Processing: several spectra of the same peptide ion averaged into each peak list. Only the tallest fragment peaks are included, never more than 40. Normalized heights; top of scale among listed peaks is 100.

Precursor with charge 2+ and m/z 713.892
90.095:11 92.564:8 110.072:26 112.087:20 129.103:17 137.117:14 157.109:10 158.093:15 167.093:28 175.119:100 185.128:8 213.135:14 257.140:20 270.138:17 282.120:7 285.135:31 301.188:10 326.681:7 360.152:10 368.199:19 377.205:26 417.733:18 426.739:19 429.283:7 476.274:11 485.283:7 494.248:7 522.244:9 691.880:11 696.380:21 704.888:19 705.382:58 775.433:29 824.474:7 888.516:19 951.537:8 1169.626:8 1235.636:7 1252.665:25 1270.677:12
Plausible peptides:
1) RTSH(cam)ITVVVSDR [99%]
Modifications: carbamidomethylation on H4
Theoretical neutral mass: 1425.7688 Da
Intensity explained: 66%
Bond coverage: 8 of 11
Protein: Large ribosomal subunit protein uL22 (rplV, P61175)
Protein positions: 99-110
Species: Escherichia coli
Assigned peaks:
| m/z | ion |
|---|---|
| 110.072 | immonium H |
| 112.087 | immonium R-NH3 |
| 157.109 | y1-H2O |
| 158.093 | y1-NH3 |
| 175.119 | y1 |
| 282.120 | int SH(cam) |
| 360.152 | y3-NH3 |
| 368.199 | b6-H2O++ |
| 377.205 | b6++ |
| 417.733 | b7-H2O++ |
| 426.739 | b7++ |
| 476.274 | b8++ |
| 522.244 | b4-NH3 |
| 704.888 | precursor-H2O++ |
| 705.382 | precursor-NH3++ |
| 775.433 | y7 |
| 888.516 | y8 |
| 951.537 | b8 |
| 1169.626 | y10 |
| 1235.636 | b11-NH3 |
| 1252.665 | b11 |
| 1270.677 | y11 |

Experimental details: The specimen is from Escherichia coli. The method of fragmentation was HCD.